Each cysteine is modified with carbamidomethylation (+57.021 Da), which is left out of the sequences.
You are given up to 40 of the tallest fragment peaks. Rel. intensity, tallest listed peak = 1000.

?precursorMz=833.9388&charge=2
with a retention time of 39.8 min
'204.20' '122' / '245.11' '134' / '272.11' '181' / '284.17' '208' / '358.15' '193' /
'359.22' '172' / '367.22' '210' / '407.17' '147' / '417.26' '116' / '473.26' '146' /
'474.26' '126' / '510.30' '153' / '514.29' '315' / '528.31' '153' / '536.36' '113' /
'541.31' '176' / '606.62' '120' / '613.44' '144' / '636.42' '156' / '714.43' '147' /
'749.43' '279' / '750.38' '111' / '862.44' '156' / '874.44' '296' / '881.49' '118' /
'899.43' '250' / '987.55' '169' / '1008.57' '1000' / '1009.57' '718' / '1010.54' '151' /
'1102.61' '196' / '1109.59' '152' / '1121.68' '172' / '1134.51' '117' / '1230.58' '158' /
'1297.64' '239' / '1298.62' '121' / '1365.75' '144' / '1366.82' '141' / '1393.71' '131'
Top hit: TSIDELPQFYNVLK
Estimated confidence: near certain
Modifications: none
Molecular formula: C77H119N17O24
Theoretical neutral mass: 1665.8614 Da
Precursor mass error: +1.0 ppm
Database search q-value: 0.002
Neutral mass: 1665.863 Da
Order not shown by the fragments: T1-I3, P7-F9, N11-K14
Peak identities:
'204.20' '122' ? / '245.11' '134' ? / '272.11' '181' ? / '284.17' '208' b3-H2O / '358.15' '193' ? /
'359.22' '172' ? / '367.22' '210' ? / '407.17' '147' ? / '417.26' '116' b4 / '473.26' '146' y4 /
'474.26' '126' ? / '510.30' '153' ? / '514.29' '315' ? / '528.31' '153' b5-H2O / '536.36' '113' ? /
'541.31' '176' ? / '606.62' '120' ? / '613.44' '144' ? / '636.42' '156' y5 / '714.43' '147' ? /
'749.43' '279' ? / '750.38' '111' ? / '862.44' '156' ? / '874.44' '296' ? / '881.49' '118' ? /
'899.43' '250' ? / '987.55' '169' ? / '1008.57' '1000' y8 / '1009.57' '718' y8 M+1 / '1010.54' '151' ? /
'1102.61' '196' ? / '1109.59' '152' ? / '1121.68' '172' y9 / '1134.51' '117' ? / '1230.58' '158' ? /
'1297.64' '239' ? / '1298.62' '121' ? / '1365.75' '144' y11 / '1366.82' '141' y11 M+1 / '1393.71' '131' ?

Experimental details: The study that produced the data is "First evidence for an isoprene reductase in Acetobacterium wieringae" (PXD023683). An anaerobic enrichment culture dominated by Acetobacterium wieringae (with a minor Comamonas sp.) was grown on H2/bicarbonate with or without isoprene to find proteins involved in isoprene reduction to methylbutene. Label-free comparative metaproteomics of replicate cultures from both conditions was combined with metagenome-assembled genomes. Sample conditions: organism: enrichment culture (Acetobacterium wieringae and Comamonas sp.); material: cells; medium: H2/bicarbonate minimal medium; treatment: isoprene; time: 10 days. Peptides were generated by digestion with trypsin. Instrument = Orbitrap Fusion Lumos; fragmentation = HCD. MS2 resolution: low (0.5 m/z tolerance).